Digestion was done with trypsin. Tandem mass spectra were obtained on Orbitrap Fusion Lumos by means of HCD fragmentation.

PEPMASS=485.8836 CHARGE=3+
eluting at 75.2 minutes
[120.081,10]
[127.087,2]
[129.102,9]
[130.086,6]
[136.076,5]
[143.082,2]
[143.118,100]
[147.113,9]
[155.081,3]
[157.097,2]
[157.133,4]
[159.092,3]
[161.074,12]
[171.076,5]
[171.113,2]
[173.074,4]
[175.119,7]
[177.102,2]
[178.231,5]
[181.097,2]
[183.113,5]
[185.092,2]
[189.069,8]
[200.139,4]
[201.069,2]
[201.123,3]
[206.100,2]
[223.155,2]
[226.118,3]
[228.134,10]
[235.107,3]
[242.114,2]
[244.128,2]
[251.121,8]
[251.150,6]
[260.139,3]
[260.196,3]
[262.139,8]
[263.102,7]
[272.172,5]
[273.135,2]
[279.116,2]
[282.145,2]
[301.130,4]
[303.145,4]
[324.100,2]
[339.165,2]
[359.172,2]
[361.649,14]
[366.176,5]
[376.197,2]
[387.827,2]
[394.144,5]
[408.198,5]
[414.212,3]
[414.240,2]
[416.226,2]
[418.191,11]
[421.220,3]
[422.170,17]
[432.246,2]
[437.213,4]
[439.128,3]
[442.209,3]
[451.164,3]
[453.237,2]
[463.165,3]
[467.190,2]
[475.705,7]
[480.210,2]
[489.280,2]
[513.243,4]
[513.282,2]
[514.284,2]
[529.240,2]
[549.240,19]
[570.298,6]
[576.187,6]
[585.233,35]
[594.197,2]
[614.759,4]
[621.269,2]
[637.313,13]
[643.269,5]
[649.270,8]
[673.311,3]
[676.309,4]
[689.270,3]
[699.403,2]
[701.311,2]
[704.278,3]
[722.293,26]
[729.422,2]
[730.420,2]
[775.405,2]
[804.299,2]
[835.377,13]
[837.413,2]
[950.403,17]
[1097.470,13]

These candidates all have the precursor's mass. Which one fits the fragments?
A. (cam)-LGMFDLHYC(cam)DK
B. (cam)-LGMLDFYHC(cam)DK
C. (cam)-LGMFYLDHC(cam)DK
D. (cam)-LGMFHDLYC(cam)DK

A - (cam)-LGMFDLHYC(cam)DK.

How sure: 0.85
Identified fragments: 147.113 y1 +K | 262.139 y2 +D | 422.170 y3 +C(cam) | 585.233 y4 +Y | 722.293 y5 +H | 361.649 y5²⁺ | 835.377 y6 +L | 418.191 y6²⁺ | 950.403 y7 +D | 475.705 y7²⁺ | 1097.470 y8 +F | 549.240 y8²⁺ | 614.759 y9²⁺ +M | 643.269 y10²⁺ +G | 171.113 b1 +(cam)-L | 228.134 b2 +G | 359.172 b3 +M | 621.269 b5 +FD | 129.102 y1-H2O | 130.086 y1-NH3 | 244.128 y2-H2O | 704.278 y5-H2O | 467.190 y7-NH3²⁺ | 143.118 a1 | 200.139 a2 | 480.210 parent-NH3³⁺ | 161.074 GM-CO internal | 189.069 GM internal | 223.155 LH-CO internal | 235.107 FD-CO internal | 251.121 MF-CO internal | 251.150 LH internal | 263.102 FD internal | 273.135 HY-CO internal | 279.116 MF internal | 301.130 HY internal | 324.100 YC(cam) internal | 366.176 DLH internal | 394.144 MFD internal | 414.212 LHY internal | 439.128 YC(cam)D internal | 451.164 GMFD internal | 513.243 FDLH internal | 529.240 DLHY internal | 576.187 HYC(cam)D internal | 120.081 immonium F | 136.076 immonium Y